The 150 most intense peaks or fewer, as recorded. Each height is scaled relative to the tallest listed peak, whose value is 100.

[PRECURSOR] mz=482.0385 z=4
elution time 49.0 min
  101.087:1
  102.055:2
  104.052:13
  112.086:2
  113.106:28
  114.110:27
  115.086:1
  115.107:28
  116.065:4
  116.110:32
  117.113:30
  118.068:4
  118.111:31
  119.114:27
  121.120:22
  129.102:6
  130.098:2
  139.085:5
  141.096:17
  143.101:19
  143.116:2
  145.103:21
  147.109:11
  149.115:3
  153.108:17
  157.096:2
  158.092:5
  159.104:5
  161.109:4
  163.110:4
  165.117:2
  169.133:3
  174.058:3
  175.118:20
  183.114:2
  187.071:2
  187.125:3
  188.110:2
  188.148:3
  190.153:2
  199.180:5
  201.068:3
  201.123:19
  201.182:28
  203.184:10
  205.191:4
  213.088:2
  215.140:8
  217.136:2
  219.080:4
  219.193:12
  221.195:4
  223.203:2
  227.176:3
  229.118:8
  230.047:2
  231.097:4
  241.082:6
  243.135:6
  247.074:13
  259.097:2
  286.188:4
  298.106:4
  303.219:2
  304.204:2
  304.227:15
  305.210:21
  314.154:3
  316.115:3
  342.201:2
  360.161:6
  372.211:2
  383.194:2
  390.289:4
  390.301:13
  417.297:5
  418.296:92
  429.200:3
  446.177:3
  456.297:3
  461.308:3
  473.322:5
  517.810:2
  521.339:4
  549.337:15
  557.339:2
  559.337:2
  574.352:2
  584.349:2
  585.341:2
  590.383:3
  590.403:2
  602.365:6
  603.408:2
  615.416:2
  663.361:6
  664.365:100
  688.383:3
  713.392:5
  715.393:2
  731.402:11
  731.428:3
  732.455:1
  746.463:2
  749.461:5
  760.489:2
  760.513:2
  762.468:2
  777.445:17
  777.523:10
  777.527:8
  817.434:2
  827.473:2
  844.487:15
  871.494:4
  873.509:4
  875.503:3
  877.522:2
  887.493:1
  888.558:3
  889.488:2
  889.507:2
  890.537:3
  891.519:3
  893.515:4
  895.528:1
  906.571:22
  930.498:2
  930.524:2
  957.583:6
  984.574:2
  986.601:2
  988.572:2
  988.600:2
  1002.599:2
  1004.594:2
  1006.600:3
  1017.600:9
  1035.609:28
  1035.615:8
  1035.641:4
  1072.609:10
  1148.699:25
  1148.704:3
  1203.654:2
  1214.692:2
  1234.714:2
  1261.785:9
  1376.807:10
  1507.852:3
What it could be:
#1 (itraq8)-LMDLLEEGLK(itraq8)R	99%
Mods: an iTRAQ 8-plex tag on the N-terminus and an iTRAQ 8-plex tag on K10
Calculated mass: 1924.1277 Da
Bond coverage: 8 of 10
Taxon: Mus musculus
Precursor neutral mass: 1924.125 Da
Residues the ladder does not order: G8-K10
Assigned peaks: 175.118 y1 | 777.523 y4 | 906.571 y5 | 1035.609 y6 | 1148.699 y7 | 1261.785 y8 | 1376.807 y9 | 1507.852 y10 | 418.296 b1 | 549.337 b2 | 664.365 b3 | 777.445 b4 | 890.537 b5 | 158.092 y1-NH3 | 590.383 y2-NH3 | 760.489 y4-NH3 | 888.558 y5-H2O | 1017.600 y6-H2O | 390.301 a1 | 521.339 a2 | 187.071 int(EG) | 199.180 int(LL-CO) | 201.123 int(DL-CO) | 215.140 int(LE-CO) | 219.080 int(MD-CO) | 227.176 int(LL) | 229.118 int(DL) | 243.135 int(LE) | 247.074 int(MD) | 298.106 int(EEG-H2O) | 316.115 int(EEG) | 342.201 int(DLL) | 360.161 int(MDL) | 429.200 int(LEEG) | 732.455 int(EGLK(itraq8)) | 102.055 immonium E | 104.052 immonium M | 112.086 immonium R-NH3 | 113.106 tag reporter | 114.110 tag reporter | 115.107 tag reporter | 116.110 tag reporter | 117.113 tag reporter | 118.111 tag reporter | 119.114 tag reporter | 121.120 tag reporter

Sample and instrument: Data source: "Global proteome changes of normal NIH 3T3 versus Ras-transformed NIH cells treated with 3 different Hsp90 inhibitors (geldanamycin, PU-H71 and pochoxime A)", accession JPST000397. The biological material was derived from Mus musculus. Conditions of this sample: material: cultured fibroblast cells; time: 24 h treatment; medium: DMEM with 10% fetal bovine serum; mixed in run: normal NIH-3T3 and Ras-transformed NIH-3T3 cells treated with vehicle (DMSO), geldanamycin, PU-H71 or pochoxime A. The digestion used trypsin. Spectra from TripleTOF 5600.